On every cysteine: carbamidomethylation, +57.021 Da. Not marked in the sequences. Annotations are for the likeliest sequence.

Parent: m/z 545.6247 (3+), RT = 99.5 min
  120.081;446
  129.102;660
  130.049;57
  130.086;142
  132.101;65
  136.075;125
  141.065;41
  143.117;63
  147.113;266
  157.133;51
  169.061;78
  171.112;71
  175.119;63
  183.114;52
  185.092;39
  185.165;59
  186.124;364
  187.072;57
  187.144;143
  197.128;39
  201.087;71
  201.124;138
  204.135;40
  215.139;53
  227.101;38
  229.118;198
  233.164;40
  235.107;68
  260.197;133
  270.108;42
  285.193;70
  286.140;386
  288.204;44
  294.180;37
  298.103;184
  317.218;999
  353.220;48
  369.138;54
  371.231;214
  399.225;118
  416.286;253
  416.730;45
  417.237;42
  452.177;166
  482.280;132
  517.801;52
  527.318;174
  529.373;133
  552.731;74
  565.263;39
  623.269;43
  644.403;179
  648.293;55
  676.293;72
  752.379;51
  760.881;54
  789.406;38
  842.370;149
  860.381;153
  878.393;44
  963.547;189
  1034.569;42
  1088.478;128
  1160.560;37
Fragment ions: none
Peptide call: unidentified

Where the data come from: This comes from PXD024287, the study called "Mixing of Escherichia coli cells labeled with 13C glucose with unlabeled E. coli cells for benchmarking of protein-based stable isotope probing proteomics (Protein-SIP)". Taxonomy: Escherichia coli. Sample details: strain: K-12; material: cell pellet; medium: M9 minimal medium with glucose. Proteolytic enzyme: trypsin. The instrument in this experiment was Q Exactive Plus; ions were fragmented by HCD.